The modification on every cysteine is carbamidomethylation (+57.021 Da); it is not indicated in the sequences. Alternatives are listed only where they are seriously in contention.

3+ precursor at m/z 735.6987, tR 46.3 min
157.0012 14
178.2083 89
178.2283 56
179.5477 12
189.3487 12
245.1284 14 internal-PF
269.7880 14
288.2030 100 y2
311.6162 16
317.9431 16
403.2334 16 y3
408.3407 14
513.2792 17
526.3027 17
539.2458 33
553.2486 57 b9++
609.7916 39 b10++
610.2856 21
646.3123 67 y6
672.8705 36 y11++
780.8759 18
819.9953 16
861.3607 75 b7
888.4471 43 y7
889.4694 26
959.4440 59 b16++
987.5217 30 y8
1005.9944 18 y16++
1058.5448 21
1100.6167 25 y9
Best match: GHDEREHPFLVK[GG]GGEDLR, probability 0.90
Precursor error: +0.9 ppm | Share of listed intensity explained: 59% | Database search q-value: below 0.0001 | Protein's organism: Homo sapiens

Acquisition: Source organism: Homo sapiens. Conditions of this sample: strain: HEK293T; material: cells; genotype: mysterin RING finger mutant (H4014N) overexpression; extract: K-ε-GG ubiquitin remnant peptide enrichment. Peptides were generated by digestion with trypsin. Fragment spectra were generated by HCD and measured on Orbitrap Fusion Lumos.